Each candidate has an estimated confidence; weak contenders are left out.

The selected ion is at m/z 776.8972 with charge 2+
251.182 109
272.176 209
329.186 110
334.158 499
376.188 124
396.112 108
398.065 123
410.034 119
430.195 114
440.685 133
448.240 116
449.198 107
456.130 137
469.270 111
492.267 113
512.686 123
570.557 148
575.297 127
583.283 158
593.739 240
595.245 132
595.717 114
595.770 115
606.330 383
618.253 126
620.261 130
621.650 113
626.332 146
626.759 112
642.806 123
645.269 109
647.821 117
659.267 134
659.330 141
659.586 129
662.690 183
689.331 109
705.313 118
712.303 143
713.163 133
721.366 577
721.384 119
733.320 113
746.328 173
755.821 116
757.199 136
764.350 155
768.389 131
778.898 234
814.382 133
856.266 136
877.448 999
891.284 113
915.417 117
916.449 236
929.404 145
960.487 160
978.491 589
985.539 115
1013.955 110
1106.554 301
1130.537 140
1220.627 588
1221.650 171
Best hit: FWLQTGVDGFQVR (0.99)
PTMs: none; Elemental formula: C73H105N19O19; Monoisotopic mass: 1551.7834 Da; Protein match: SLC3A2 protein (SLC3A2, Q08DL0); Residues: 278-290; Protein's organism: Bos taurus; Measured neutral mass: 1551.780 Da; Stretches of unproven order: F1-W2, G6-V7, G9-R13
Peak assignments:
* 877.448 = y8
* 978.491 = y9
* 721.366 = y6
* 334.158 = b2
* 606.330 = y5
* 1106.554 = y10
* 960.487 = y9-H2O
* 659.330 = b5-NH3
* 768.389 = parent-NH3²⁺
* 575.297 = b4

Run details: In terms of species, the sample is from Bos taurus. Enzymatic digestion was performed using trypsin. Mass spectrometer: timsTOF Pro.